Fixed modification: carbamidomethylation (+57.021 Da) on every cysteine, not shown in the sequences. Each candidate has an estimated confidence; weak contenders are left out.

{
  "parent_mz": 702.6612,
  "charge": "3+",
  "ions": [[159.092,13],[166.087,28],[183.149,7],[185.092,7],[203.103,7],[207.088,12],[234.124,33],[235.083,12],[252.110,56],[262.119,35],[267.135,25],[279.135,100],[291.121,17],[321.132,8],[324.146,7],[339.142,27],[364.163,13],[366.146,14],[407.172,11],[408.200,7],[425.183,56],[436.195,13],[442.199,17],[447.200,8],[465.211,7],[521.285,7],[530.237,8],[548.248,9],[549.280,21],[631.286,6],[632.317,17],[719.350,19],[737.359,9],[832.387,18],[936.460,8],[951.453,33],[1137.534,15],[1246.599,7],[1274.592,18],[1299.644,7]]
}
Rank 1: HNSPITSVDWHPHETTTF, 0.99
PTMs: none | Calculated mass: 2104.9603 Da | Share of listed intensity explained: 53% | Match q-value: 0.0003 | Protein's organism: Caenorhabditis elegans | Observed mass: 2104.962 Da | Order not shown by the fragments: H1-N2, T6-S7, V8-D9, P12-T16
Fragment assignments: 159.09 is imm W, 166.09 is y1, 185.09 is int(SP), 203.10 is int(TT), 235.08 is b2-NH3, 252.11 is b2, 267.14 is y2, 321.13 is b3-H2O, 324.15 is int(WH), 339.14 is b3, 364.16 is int(PHE), 408.20 is a4, 436.20 is b4, 465.21 is int(PHET), 521.29 is a5, 549.28 is b5, 632.32 is b6-H2O, 719.35 is b7-H2O, 737.36 is b7, 832.39 is y7, 951.45 is b9, 1137.53 is b10, 1246.60 is a11, 1274.59 is b11

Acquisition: Species sampled: Caenorhabditis elegans. Digestion: chymotrypsin.